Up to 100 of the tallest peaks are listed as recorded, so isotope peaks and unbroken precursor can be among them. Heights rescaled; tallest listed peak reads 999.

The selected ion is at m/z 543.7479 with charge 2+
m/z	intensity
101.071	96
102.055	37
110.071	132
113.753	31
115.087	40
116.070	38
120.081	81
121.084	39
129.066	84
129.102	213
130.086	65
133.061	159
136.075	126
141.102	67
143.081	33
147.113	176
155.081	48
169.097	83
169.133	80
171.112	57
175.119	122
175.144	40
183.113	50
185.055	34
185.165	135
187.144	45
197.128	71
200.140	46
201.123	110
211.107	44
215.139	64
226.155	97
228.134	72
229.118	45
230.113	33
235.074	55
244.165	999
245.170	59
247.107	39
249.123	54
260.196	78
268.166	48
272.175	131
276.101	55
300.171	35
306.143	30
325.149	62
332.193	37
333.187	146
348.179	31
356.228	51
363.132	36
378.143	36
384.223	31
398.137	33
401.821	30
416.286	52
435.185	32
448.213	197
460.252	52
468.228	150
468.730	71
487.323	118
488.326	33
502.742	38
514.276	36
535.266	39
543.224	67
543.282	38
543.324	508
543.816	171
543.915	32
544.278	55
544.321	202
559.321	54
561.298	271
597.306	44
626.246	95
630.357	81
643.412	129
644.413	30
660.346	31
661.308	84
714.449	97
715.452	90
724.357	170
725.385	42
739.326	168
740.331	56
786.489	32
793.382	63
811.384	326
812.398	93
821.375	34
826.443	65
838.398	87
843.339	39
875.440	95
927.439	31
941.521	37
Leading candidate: GAM(ox)SYLDASR
Conf.: high, 99%
Calculated mass: 1085.4812 Da | Error: +0.1 ppm | Matched intensity: 19% | Bonds covered: 7 of 9 | Protein's organism: Mycobacterium tuberculosis | Measured neutral mass: 1085.481 Da | Order taken from the database: G1-A2, A8-S9
Annotated peaks: 101.071 -> a2, 129.066 -> b2, 136.075 -> immonium Y, 175.119 -> y1, 276.101 -> b3, 333.187 -> y3, 363.132 -> b4, 398.137 -> int M(ox)SY, 448.213 -> y4, 561.298 -> y5, 724.357 -> y6, 793.382 -> y7-H2O, 811.384 -> y7
Likely interfering peptide: SNM(ox)GHTQAAAGVAGVIK, charge 3, m/z 543.28; its peaks: 147.113 -> y1, 260.196 -> y2, 416.286 -> y4, 487.323 -> y5, 643.412 -> y7, 714.449 -> y8, 843.339 -> b8

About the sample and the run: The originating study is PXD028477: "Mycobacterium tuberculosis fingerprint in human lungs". Species listed for the study: Homo sapiens and Mycobacterium tuberculosis H37Rv. Sample conditions: material: exhaled breath condensate; extract: total protein, trypsin digest. Proteolysis was carried out with trypsin. Instrument: Q Exactive HF-X.